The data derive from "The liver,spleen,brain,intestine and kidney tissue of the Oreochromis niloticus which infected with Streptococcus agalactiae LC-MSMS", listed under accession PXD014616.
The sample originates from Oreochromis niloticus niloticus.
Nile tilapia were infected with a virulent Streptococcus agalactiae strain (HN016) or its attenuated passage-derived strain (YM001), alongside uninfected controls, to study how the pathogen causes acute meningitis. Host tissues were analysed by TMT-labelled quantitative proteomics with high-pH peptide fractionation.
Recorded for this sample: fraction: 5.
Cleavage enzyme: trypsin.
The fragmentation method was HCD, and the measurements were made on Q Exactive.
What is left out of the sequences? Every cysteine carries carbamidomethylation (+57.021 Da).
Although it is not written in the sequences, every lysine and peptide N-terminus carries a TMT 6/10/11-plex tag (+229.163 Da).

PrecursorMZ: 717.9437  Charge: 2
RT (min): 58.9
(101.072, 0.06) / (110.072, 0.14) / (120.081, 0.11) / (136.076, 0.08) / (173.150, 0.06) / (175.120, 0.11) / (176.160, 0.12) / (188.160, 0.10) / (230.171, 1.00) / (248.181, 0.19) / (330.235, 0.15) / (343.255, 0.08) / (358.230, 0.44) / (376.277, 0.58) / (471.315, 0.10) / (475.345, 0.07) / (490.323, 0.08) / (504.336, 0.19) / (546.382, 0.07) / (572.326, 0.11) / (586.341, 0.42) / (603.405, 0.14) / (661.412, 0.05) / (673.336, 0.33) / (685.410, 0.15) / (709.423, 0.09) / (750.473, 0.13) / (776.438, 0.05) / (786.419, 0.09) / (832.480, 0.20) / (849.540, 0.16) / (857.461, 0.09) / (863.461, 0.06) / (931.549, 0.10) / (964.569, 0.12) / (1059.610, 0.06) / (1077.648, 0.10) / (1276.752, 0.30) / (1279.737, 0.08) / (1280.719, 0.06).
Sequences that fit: {"QIDVFVQK": "99%"}
Explained intensity: 65%
Cleavages seen: 7 of 7
Source protein: Betaine-homocysteine methyltransferase (bhmt, A0A669C7C7)
Location: 139-146
Observed mass: 1433.873 Da
Peak assignments: 101.072: imm. Q, 120.081: imm. F, 230.171: intact tag, 330.235: a(1), 358.230: b(1), 376.277: y(1), 471.315: b(2), 504.336: y(2), 586.341: b(3), 603.405: y(3), 685.410: b(4), 709.423: precursor-NH3++, 750.473: y(4), 832.480: b(5), 849.540: y(5), 931.549: b(6), 964.569: y(6), 1059.610: b(7), 1077.648: y(7)
Apparently also in the isolation window: DGGVDIATTNLSDDAVK, charge 3, m/z 717.05; its peaks: 475.345: y(2), 546.382: y(3), 661.412: y(4), 673.336: b(5), 776.438: y(5), 786.419: b(6), 857.461: b(7)